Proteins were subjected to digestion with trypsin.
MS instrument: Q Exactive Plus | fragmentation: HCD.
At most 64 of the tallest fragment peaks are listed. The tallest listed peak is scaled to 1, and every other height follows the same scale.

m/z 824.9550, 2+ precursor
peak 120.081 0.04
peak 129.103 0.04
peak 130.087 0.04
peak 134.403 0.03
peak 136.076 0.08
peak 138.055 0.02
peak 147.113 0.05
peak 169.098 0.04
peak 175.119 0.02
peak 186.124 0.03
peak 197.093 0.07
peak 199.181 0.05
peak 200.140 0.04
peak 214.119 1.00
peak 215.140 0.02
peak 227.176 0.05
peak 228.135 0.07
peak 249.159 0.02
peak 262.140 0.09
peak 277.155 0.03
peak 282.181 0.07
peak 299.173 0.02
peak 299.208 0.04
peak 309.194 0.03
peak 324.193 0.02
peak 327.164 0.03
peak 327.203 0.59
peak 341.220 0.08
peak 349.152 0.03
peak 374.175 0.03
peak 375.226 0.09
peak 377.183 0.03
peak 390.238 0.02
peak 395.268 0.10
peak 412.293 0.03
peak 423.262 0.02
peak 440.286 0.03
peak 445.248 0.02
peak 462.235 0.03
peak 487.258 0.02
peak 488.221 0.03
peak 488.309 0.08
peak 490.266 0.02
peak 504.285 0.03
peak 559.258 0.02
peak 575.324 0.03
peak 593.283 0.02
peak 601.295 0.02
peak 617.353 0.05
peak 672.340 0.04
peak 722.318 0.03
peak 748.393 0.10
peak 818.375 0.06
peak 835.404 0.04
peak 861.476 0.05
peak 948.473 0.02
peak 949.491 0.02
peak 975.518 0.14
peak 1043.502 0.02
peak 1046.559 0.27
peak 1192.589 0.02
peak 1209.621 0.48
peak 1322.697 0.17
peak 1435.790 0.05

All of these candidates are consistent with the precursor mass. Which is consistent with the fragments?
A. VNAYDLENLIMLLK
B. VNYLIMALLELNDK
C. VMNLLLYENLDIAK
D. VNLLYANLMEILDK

Answer: D
Looking at matched b and y ions, we get 3 for A, 7 for B, 1 for C and 15 for D.

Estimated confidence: 99%
Interpreted peaks:
* 129.103 = y1-H2O+
* 130.087 = y1-NH3+
* 136.076 = imm. Y
* 147.113 = y1+
* 186.124 = a2+
* 197.093 = b2-NH3+
* 199.181 = LL-CO internal
* 200.140 = NL-CO internal
* 214.119 = b2+
* 227.176 = LL internal
* 228.135 = NL internal
* 249.159 = LY-CO internal
* 262.140 = y2+
* 277.155 = LY internal
* 299.173 = ANL internal
* 299.208 = a3+
* 309.194 = b3-H2O+
* 327.203 = b3+
* 341.220 = NLL internal
* 349.152 = YAN internal
* 374.175 = LME internal
* 375.226 = y3+
* 390.238 = LLY internal
* 412.293 = a4+
* 423.262 = b4-NH3+
* 440.286 = b4+
* 462.235 = LYAN internal
* 487.258 = LMEI internal
* 488.221 = NLME internal
* 488.309 = y4+
* 504.285 = NLLY internal
* 617.353 = y5+
* 748.393 = y6+
* 861.476 = y7+
* 975.518 = y8+
* 1046.559 = y9+
* 1192.589 = y10-NH3+
* 1209.621 = y10+
* 1322.697 = y11+
* 1435.790 = y12+